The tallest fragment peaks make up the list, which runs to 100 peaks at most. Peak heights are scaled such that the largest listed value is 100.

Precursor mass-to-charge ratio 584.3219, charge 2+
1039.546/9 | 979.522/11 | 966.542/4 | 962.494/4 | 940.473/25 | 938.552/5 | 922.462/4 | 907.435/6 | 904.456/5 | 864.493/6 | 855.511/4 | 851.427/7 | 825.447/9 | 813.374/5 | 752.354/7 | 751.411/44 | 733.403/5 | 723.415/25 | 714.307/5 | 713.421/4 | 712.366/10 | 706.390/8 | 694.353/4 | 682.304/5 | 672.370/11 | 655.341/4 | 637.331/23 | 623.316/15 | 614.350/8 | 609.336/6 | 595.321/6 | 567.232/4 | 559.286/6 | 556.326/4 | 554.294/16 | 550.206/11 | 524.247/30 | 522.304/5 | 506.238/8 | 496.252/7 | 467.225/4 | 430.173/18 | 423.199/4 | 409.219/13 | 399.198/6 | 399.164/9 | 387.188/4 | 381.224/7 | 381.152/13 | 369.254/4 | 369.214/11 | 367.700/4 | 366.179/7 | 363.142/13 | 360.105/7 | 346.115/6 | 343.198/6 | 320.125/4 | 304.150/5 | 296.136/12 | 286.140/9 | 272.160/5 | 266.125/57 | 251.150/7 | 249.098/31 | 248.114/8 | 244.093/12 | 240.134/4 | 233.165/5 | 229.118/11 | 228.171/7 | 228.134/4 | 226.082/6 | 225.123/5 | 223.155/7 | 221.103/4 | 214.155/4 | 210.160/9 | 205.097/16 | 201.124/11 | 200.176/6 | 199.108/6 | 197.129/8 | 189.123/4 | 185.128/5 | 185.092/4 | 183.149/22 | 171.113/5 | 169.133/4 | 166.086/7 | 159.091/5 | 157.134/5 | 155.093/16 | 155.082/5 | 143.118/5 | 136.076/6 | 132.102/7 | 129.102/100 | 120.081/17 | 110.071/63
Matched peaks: 132.102 y1 +L, 189.123 y2 +G, 304.150 y3 +D, 554.294 y5 +HI, 655.341 y6 +T, 712.366 y7 +G, 825.447 y8 +L, 940.473 y9 +D, 1039.546 y10 +V, 228.171 b2 +KV, 343.198 b3 +D, 614.350 b6 +LGT, 751.411 b7 +H, 864.493 b8 +I, 979.522 b9 +D, 171.113 y2-H2O, 286.140 y3-H2O, 637.331 y6-H2O, 694.353 y7-H2O, 922.462 y9-H2O, 210.160 b2-H2O, 733.403 b7-H2O, 962.494 b9-NH3, 200.176 a2, 723.415 a7, 272.160 int LGT, 296.136 int GTH, 366.179 int HID, 387.188 int DLGT, 409.219 int LGTH, 423.199 int HIDG, 467.225 int THID, 110.071 immonium H
Peptide: KVDLGTHIDGL 0.99
Modified residues: none
Precursor error: -0.2 ppm
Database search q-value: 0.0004
Protein match: Peptidase M24 domain-containing protein (CELE_W08E12.7, Q9N5B3)
Location: 118-128
Taxon: Caenorhabditis elegans
Neutral mass: 1166.629 Da
Termini: one end was not made by the enzyme

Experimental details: The sample derives from Caenorhabditis elegans. For digestion, chymotrypsin was used.